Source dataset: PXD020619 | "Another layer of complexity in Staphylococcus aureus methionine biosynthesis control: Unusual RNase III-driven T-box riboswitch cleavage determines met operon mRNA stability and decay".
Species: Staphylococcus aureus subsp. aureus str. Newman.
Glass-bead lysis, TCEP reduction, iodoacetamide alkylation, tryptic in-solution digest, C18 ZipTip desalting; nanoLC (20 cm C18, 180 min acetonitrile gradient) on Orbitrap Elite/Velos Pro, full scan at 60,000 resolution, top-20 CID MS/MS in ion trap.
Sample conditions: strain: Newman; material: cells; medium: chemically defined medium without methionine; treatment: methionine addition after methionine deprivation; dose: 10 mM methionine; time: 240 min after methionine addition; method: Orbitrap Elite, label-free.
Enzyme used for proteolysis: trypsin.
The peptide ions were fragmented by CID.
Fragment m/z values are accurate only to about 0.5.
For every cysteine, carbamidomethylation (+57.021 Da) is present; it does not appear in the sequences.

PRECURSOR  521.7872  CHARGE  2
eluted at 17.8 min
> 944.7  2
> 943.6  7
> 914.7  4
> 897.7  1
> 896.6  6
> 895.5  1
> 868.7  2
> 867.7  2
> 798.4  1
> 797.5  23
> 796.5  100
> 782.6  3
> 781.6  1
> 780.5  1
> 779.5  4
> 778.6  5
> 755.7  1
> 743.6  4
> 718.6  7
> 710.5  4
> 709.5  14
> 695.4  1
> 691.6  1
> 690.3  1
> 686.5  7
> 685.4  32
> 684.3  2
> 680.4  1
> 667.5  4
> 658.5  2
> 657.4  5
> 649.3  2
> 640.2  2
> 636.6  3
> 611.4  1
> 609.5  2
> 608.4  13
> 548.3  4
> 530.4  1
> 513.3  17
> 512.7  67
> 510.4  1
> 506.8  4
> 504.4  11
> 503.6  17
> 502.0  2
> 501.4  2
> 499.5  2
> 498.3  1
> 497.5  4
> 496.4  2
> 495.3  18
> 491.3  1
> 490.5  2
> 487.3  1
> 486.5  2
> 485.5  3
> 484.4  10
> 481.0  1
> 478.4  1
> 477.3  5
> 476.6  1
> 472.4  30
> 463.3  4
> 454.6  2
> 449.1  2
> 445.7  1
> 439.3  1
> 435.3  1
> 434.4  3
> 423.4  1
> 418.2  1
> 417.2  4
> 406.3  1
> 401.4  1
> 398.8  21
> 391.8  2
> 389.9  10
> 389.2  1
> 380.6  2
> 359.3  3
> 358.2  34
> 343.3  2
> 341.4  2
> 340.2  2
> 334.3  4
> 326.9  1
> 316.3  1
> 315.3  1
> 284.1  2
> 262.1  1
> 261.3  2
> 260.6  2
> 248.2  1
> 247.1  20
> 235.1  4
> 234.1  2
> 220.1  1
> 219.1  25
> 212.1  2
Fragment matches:
y3 358.2
y4 495.3
y5 608.4
y6 709.5
y7 796.5
y7++ 398.8
y8 943.6
y8++ 472.4
b2 247.1
b3 334.3
b5 548.3
b6 685.4
b7 782.6
b8 896.6
y3-H2O 340.2
y7-H2O++ 389.9
b4-H2O 417.2
b6-H2O 667.5
a2 219.1
a6 657.4
p-H2O++ 512.7
y3 M+1 359.3
b4-H2O M+1 418.2
y4 M+1 496.4
y5 M+1 609.5
b6 M+1 686.5
y6 M+1 710.5
y7 M+1 797.5
b8 M+1 897.7
y8 M+1 944.7
Suggested sequence: VFSTLHPNK
Estimated probability: 99%
Mods: none
Molecular formula: C48H75N13O13
Mass error: -0.8 ppm
Bond coverage: 8 of 8
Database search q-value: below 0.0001
Source protein: Alanine racemase (alr, A6QIR5)
Residues: 24-32
Species: Staphylococcus aureus
Measured neutral mass: 1041.560 Da
Order not shown by the fragments: none